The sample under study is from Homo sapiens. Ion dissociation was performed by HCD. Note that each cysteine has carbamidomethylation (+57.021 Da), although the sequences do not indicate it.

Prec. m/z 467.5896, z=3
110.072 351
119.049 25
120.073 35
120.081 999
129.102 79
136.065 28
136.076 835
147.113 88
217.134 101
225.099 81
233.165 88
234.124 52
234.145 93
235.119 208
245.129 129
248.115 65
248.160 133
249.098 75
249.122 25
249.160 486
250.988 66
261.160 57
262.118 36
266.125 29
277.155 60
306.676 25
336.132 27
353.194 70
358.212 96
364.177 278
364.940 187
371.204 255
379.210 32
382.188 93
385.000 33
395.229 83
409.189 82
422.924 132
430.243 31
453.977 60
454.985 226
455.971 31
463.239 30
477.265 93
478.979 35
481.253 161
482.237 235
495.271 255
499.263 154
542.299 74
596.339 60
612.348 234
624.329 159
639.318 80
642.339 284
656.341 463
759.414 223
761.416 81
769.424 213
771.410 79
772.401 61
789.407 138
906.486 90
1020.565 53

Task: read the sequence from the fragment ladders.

The neutral mass calculated from the precursor m/z 467.5896 and charge 3+ is 1399.747 Da.

With water plus a proton (19.018) as the starting point, the y ladder from the C-terminus reads:
y1 147.113: +128.095 = K
y2 234.145: +87.032 = S
y3 371.204: +137.059 = H
y4 499.263: +128.059 = Q
y5 612.348: +113.085 = L/I
y6 759.414: +147.066 = F
y7 906.486: +147.072 = F
From the last y ion to the whole peptide (MH+): 494.27 = residues not identified by this step

b series, N-terminal residue first, counted from a proton (1.007):
b2 235.119: +234.112 = a gap that could be A + Y, or F + S, or H + P
b3 382.188: +147.069 = F
b4 495.271: +113.083 = L/I
b5 642.339: +147.068 = F
b6 789.407: +147.068 = F

Combined: [234.112 Da]FLFFLQHSK. These steps give only the mass of each gap. Mass does not tell L from I, so L stands for either.

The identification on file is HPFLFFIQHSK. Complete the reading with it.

234.112 Da is HP, whose residues add up to 234.112.
Whole peptide: calculated 1399.740 Da, measured 1399.747.

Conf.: 99%
Ions assigned: 110.072 is imm H | 120.081 is imm F | 129.102 is y1-H2O | 147.113 is y1 | 217.134 is internal PF-CO | 225.099 is internal HS | 233.165 is internal FL-CO | 234.145 is y2 | 235.119 is b2 | 245.129 is internal PF | 261.160 is internal FL | 266.125 is internal QH | 306.676 is y5++ | 353.194 is y3-H2O | 358.212 is internal PFL | 364.177 is b3-H2O | 371.204 is y3 | 379.210 is internal IQH | 382.188 is b3 | 477.265 is b4-H2O | 481.253 is y4-H2O | 482.237 is y4-NH3 | 495.271 is b4 | 499.263 is y4 | 612.348 is y5 | 624.329 is b5-H2O | 642.339 is b5 | 759.414 is y6 | 761.416 is a6 | 789.407 is b6 | 906.486 is y7